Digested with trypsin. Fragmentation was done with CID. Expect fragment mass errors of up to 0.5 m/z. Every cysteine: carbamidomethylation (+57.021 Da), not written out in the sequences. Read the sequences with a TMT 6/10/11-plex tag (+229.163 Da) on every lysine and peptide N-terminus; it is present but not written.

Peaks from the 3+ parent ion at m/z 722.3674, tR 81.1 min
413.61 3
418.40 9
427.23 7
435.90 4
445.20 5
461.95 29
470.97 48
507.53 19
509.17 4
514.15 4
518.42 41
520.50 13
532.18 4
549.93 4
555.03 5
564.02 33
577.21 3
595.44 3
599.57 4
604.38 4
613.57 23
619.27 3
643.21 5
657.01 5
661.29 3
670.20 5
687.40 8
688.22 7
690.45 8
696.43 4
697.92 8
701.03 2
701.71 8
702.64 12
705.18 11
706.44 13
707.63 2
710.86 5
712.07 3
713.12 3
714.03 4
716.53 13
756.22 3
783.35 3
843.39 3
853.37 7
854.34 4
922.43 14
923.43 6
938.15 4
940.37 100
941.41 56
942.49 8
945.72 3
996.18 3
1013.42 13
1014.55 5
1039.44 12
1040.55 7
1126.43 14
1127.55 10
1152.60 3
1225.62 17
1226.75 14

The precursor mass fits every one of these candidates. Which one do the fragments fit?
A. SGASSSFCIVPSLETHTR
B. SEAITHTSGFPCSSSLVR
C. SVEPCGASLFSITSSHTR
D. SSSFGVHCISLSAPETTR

A (SGASSSFCIVPSLETHTR). Matched b and y ions by option: 22 for A, 2 for B, 6 for C and 3 for D.

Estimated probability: 99%
Fragment assignments: b3 (445.20); y8^2+ (470.97); y9^2+ (520.50); b4 (532.18); b9^2+ (564.02); b10^2+ (613.57); b5 (619.27); y5 (643.21); y11^2+ (657.01); b12^2+ (705.18); b6 (706.44); b6 isotope (707.63); parent-H2O^3+ (716.53); y6 (756.22); y7 (843.39); b7 (853.37); b7 isotope (854.34); y8-H2O (922.43); y8 (940.37); y8 isotope (941.41); b8 (1013.42); b8 isotope (1014.55); y9 (1039.44); y9 isotope (1040.55); b9 (1126.43); b9 isotope (1127.55); y10 (1152.60); b10 (1225.62); b10 isotope (1226.75)